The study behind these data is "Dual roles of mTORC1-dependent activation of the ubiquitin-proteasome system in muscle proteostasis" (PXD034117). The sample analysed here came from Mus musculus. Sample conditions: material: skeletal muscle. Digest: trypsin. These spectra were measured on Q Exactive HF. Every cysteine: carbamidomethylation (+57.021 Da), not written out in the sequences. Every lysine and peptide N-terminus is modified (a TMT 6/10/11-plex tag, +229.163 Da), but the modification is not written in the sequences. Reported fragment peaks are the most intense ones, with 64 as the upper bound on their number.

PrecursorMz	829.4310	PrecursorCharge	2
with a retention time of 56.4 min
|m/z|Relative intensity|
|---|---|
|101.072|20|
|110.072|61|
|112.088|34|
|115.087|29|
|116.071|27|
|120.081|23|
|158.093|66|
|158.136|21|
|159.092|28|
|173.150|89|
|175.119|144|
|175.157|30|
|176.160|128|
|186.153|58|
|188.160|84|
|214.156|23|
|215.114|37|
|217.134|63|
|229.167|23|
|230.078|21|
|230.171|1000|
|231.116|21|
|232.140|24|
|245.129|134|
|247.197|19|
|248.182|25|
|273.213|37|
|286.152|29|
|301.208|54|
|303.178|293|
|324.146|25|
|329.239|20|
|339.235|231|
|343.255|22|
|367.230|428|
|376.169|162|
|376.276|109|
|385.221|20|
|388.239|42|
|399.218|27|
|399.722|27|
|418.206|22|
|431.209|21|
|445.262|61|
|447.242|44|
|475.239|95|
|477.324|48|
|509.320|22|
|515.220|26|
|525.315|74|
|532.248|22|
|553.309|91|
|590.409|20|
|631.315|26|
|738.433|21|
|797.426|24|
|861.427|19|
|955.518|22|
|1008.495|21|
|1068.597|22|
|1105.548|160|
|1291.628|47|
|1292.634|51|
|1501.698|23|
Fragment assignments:
175.119,y1+ +R
232.140,y2+ +G
303.178,y3+ +A
418.206,y4+ +D
532.248,y5+ +N
631.315,y6+ +V
861.427,y8+ +MV
1008.495,y9+ +F
1105.548,y10+ +P
1291.628,y11+ +W
367.230,b1+ +H
553.309,b2+ +W
797.426,b4+ +PF
158.093,y1-NH3+
215.114,y2-NH3+
286.152,y3-NH3+
515.220,y5-NH3+
339.235,a1+
525.315,a2+
217.134,int PF-CO
230.078,int ND
231.116,int MV
245.129,int PF
376.169,int PFM
431.209,int WPF
475.239,int PFMV
110.072,imm(H)
112.088,imm(R-NH3)
120.081,imm(F)
159.092,imm(W)
230.171,tag ion
1292.634,y11+ isotope
Ranking:
1) HWPFMVVNDAGR: 0.99
Precursor mass error: +4.6 ppm; Explained intensity: 74%; Bonds covered: 10 of 11; Protein match: Heat shock cognate 71 kDa protein (Hspa8, P63017); Position in protein: 89-100; Organism: Mus musculus; Neutral mass: 1656.847 Da